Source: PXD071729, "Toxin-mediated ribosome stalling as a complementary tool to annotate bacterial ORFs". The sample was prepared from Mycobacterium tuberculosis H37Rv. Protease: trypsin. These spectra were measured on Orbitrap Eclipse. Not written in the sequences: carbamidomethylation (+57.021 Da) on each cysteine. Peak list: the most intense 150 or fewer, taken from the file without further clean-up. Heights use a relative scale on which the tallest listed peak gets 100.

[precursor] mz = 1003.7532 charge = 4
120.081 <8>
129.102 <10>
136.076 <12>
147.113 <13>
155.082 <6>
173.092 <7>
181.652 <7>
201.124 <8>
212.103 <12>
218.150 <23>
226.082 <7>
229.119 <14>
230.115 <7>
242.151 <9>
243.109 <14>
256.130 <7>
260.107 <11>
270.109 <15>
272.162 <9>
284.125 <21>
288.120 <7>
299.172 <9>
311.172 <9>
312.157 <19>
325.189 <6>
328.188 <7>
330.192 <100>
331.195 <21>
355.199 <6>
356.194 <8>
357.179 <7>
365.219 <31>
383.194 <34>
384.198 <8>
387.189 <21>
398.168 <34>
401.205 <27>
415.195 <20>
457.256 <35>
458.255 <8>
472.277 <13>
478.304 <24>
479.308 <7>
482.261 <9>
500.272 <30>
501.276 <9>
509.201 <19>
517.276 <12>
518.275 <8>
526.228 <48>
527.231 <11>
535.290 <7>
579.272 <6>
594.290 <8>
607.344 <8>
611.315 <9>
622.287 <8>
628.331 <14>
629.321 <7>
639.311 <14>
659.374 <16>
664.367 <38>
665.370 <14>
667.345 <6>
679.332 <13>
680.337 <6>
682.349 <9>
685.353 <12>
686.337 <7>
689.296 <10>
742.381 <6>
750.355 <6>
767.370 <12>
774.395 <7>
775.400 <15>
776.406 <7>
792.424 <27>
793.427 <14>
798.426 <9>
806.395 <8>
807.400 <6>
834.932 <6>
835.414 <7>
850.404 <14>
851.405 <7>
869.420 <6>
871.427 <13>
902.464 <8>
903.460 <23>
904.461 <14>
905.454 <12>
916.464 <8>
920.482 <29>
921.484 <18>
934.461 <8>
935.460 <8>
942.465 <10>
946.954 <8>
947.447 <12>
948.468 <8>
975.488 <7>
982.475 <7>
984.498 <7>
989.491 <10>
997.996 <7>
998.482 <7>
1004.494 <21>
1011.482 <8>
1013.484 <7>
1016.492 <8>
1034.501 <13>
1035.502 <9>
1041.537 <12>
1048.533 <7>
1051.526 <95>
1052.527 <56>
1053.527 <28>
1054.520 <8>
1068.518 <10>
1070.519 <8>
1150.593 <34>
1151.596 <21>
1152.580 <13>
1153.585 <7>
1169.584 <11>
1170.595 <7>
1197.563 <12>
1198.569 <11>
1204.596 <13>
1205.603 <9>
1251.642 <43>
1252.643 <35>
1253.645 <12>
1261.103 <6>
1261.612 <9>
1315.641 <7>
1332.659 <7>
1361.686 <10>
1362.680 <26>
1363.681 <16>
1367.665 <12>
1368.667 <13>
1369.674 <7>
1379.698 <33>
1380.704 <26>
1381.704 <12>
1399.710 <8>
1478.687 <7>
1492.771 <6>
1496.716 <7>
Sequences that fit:
1. LDTAVQGIEGTYIHAVYYPGENQIQTVMQQGELFAK (0.99)
PTMs: none
Precursor mass error: +2.8 ppm
Share of listed intensity explained: 63%
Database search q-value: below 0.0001
Labelled peaks: {"147.113": "y1", "218.150": "y2", "365.219": "y3", "478.304": "y4", "607.344": "y5", "664.367": "y6", "792.424": "y7", "920.482": "y8", "1051.526": "y9", "1150.593": "y10", "1251.642": "y11", "1379.698": "y12", "1492.771": "y13", "1204.596": "y32³⁺", "229.119": "b2", "401.205": "b4", "500.272": "b5", "628.331": "b6", "685.353": "b7", "984.498": "b10", "1361.686": "b13", "834.932": "b16²⁺", "916.464": "b17²⁺", "997.996": "b18²⁺", "129.102": "y1-H2O", "775.400": "y7-NH3", "902.464": "y8-H2O", "903.460": "y8-NH3", "1034.501": "y9-NH3", "1362.680": "y12-NH3", "312.157": "b3-H2O", "383.194": "b4-H2O", "482.261": "b5-H2O", "667.345": "b7-H2O", "1068.518": "b11-NH3", "989.491": "b18-NH3²⁺", "201.124": "a2", "472.277": "a5", "155.082": "int(PG)", "173.092": "int(TA)", "212.103": "int(QT-H2O)", "230.115": "int(QT)", "242.151": "int(QI)", "243.109": "int(NQ)", "260.107": "int(MQ)", "270.109": "int(DTA-H2O)", "272.162": "int(TAV)", "284.125": "int(PGE)", "288.120": "int(DTA)", "299.172": "int(AVQ)", "356.194": "int(NQI)", "357.179": "int(GIEG)", "387.189": "int(DTAV)", "398.168": "int(PGEN)", "526.228": "int(PGENQ)", "639.311": "int(PGENQI)", "120.081": "imm(F)", "136.076": "imm(Y)", "384.198": "b4-H2O 13C", "479.308": "y4 13C", "501.276": "b5 13C", "527.231": "int(PGENQ) 13C", "665.370": "y6 13C", "776.406": "y7-NH3 13C", "793.427": "y7 13C", "904.461": "y8-NH3 13C", "921.484": "y8 13C", "1035.502": "y9-NH3 13C", "1052.527": "y9 13C", "1053.527": "y9 13C2", "1151.596": "y10 13C", "1252.643": "y11 13C", "1253.645": "y11 13C2", "1363.681": "y12-NH3 13C", "1380.704": "y12 13C", "1381.704": "y12 13C2"}